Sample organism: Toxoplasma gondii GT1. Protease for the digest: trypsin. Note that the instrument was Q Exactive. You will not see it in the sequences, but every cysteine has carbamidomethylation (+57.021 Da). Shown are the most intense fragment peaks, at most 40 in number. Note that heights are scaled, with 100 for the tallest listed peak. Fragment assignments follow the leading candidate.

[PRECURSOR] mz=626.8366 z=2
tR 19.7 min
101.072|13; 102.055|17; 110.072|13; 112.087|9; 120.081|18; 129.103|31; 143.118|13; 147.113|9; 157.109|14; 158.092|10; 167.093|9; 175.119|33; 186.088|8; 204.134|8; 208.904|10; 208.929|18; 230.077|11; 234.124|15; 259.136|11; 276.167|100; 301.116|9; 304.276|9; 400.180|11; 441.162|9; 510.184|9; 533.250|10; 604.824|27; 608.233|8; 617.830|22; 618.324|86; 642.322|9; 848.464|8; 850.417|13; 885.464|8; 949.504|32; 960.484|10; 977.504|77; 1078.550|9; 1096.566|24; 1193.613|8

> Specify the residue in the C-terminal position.
Residue: arginine (R).

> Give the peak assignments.
175.12 y(1) +R
276.17 y(2) +T
949.50 y(9)
1096.57 y(10) +F
848.46 b(8)
977.50 b(9) +E
1078.55 b(10) +T
157.11 y(1)-H2O
158.09 y(1)-NH3
960.48 b(9)-NH3
617.83 precursor-H2O^2
618.32 precursor-NH3^2
102.06 E immonium
112.09 R-NH3 immonium
120.08 F immonium

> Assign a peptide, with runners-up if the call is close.
RFVSVTTGETR
ID confidence: 0.99

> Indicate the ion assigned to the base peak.
m/z 276.167 corresponds to y(2), i.e. the last 2 residues (TR), charge 1+.

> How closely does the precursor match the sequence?
Theoretical m/z 626.8359; mass error +1.2 ppm.

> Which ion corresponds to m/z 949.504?
m/z 949.504, ion y(9), the last 9 residues (VSVTTGETR), charge 1+.